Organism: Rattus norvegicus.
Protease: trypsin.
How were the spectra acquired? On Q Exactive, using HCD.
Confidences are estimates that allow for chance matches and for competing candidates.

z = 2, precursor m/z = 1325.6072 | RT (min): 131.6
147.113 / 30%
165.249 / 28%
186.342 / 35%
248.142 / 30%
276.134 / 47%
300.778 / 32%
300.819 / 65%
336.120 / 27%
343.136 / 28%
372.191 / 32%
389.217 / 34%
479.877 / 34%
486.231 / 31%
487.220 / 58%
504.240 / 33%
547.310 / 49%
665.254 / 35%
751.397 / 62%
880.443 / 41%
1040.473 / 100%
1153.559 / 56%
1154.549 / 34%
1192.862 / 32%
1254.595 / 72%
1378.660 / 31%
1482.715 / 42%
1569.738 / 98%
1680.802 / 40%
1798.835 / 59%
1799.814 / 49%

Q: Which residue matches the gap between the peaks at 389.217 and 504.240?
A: The spacing comes out at 115.023. That corresponds to aspartate (D), residue mass 115.027.

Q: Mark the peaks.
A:
- 147.113: y1
- 248.142: a2
- 276.134: b2
- 372.191: b3-NH3
- 389.217: b3
- 486.231: b4-H2O
- 487.220: b4-NH3
- 504.240: b4
- 547.310: y5
- 751.397: y7
- 880.443: y8
- 1040.473: y9
- 1153.559: y10
- 1254.595: y11
- 1482.715: y13
- 1569.738: y14
- 1680.802: y15-NH3
- 1798.835: y16

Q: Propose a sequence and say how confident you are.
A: QFLDC(cam)STTQSDLTLC(cam)EGFSEALK
How sure: near certain, 99%

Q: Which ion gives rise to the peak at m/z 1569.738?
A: Ion y14 is the peak at m/z 1569.738: the last 14 residues (SDLTLCEGFSEALK), charge 1+.

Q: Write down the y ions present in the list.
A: y1, y5, y7, y8, y9, y10, y11, y13, y14 and y16.

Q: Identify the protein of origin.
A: Coiled-coil-helix-coiled-coil-helix domain containing 10 (Chchd10, F7EXD9), residues 193 to 215 (other genes whose proteins hold it: 1).